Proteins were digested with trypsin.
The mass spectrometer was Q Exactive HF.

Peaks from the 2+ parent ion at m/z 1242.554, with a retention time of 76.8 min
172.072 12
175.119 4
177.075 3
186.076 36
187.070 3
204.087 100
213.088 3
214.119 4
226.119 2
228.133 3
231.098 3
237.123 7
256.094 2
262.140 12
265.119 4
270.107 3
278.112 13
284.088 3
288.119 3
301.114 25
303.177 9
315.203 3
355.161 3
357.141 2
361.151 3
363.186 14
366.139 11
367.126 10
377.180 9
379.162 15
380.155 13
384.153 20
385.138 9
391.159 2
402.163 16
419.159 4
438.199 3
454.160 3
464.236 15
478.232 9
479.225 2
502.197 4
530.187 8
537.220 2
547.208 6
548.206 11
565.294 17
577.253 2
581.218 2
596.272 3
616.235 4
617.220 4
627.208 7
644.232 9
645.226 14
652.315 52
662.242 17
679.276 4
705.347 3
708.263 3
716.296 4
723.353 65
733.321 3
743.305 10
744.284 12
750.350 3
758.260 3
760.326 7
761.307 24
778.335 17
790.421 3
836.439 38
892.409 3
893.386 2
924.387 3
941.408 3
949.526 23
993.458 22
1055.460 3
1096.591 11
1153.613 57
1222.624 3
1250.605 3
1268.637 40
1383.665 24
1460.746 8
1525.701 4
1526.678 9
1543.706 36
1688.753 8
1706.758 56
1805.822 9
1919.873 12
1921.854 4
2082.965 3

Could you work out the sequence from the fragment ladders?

The neutral mass of the precursor (m/z 1242.554, 2+) is 2483.093 Da.

y ladder, read from the C-terminal end, beginning with water plus a proton (19.018):
y2 262.140: +243.122 = tentatively D + K, or R + S, order unknown
y3 363.186: +101.046 = T
y4 464.236: +101.050 = T
y6 652.315: +188.079 = tentatively G + M, or S + T, order unknown
y7 723.353: +71.038 = A
y8 836.439: +113.086 = L/I
y9 949.526: +113.087 = L/I
y10 1096.591: +147.065 = F
y11 1153.613: +57.022 = G
y12 1268.637: +115.024 = possibly D
y13 1383.665: +115.028 = D
y14 1543.706: +160.041 = C(+57.02)
y15 1706.758: +163.052 = Y
y16 1805.822: +99.064 = V
y17 1919.873: +114.051 = N
MH+ exceeds the last y ion by 564.23, corresponding to an open gap

b ladder, read from the N-terminal end, beginning with a proton (1.007):
b2 172.072: +171.065 = tentatively G + N, order unknown
b3 301.114: +129.042 = E
b4 402.163: +101.049 = T
b6 679.276: +277.113 = tentatively N + Y, order unknown
b7 778.335: +99.059 = V
b8 941.408: +163.073 = Y

Given the precursor mass, the b ion at 402.163 and the y ion at 1919.873 break bonds that are 163.07 apart: Y

Partial sequence: [gap 171.065]ETYNVYC[Carbamidomethyl]D[gap 115.024]GFLLA[gap 188.079]TT[gap 243.122]. Each L may be isoleucine.

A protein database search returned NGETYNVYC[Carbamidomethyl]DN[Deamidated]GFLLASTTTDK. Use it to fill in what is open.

NG accounts for the 171.065 gap (calc. 171.064).
N[Deamidated] accounts for the 115.024 gap (calc. 115.027).
ST accounts for the 188.079 gap (calc. 188.080).
DK accounts for the 243.122 gap (calc. 243.122).
The peptide's calculated mass is 2483.080 Da.

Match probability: 0.99
Peak annotations:
b2	172.072
internal-GE	187.070
internal-ET-H2O	213.088
internal-NV	214.119
internal-ET	231.098
internal-TY-CO	237.123
y2	262.140
internal-TY	265.119
internal-GET-H2O	270.107
internal-YN	278.112
b3-NH3	284.088
internal-GET	288.119
b3	301.114
internal-TYN-H2O	361.151
y3	363.186
internal-YNV	377.180
internal-TYN	379.162
b4-H2O	384.153
b4-NH3	385.138
b4	402.163
y4	464.236
internal-TYNV	478.232
b5-NH3	548.206
y6	652.315
b6-NH3	662.242
b6	679.276
y7-H2O	705.347
y7	723.353
b7-H2O	760.326
b7-NH3	761.307
b7	778.335
y8	836.439
b8	941.408
y9	949.526
y10	1096.591
y11	1153.613
y12	1268.637
y13	1383.665
y14-H2O	1525.701
y14-NH3	1526.678
y14	1543.706
y15-H2O	1688.753
y15	1706.758
y16	1805.822
y17	1919.873